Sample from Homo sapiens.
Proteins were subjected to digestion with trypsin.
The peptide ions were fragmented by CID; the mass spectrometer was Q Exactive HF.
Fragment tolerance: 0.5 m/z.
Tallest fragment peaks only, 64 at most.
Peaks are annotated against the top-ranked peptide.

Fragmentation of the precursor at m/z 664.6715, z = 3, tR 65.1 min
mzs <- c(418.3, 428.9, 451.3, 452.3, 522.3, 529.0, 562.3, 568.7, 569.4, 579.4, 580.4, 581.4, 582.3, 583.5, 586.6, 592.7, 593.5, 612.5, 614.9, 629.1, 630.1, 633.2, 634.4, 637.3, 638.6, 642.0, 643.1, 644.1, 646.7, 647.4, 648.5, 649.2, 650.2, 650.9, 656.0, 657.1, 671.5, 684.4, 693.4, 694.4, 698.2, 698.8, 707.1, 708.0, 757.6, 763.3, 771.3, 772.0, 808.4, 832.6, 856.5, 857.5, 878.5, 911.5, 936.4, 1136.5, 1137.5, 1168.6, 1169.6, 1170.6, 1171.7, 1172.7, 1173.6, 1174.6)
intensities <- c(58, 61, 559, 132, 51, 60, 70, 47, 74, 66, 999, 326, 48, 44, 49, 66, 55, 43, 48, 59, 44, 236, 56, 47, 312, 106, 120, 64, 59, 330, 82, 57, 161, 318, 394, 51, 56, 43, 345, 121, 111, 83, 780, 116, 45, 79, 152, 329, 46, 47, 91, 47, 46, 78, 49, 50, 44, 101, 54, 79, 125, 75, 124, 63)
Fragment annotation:
451.3 y1
452.3 y1 isotope
562.3 y2-18
568.7 b11^2+
580.4 y2
581.4 y2 isotope
650.2 b12^2+
693.4 y3
694.4 y3 isotope
698.2 b13-18^2+ or b13-17^2+
707.1 b13^2+
771.3 b14^2+
808.4 b8
856.5 y4
857.5 y4 isotope
936.4 b9
1136.5 b11
1137.5 b11 isotope
Proposed peptide: GHENVEAAQAEYIEK[TMTpro]
Confidence in the match: 85%
Next best: another sequence or form 15%
Modifications: a TMTpro tag on K15; Calculated monoisotopic mass: 1990.9921 Da; Precursor mass error: +0.3 ppm; Bond coverage: 6 of 14; From protein: Propionyl-CoA carboxylase beta chain, mitochondrial (PCCB, P05166); Measured neutral mass: 1990.993 Da; Residues whose order the peaks leave open: G1-A8, A10-E11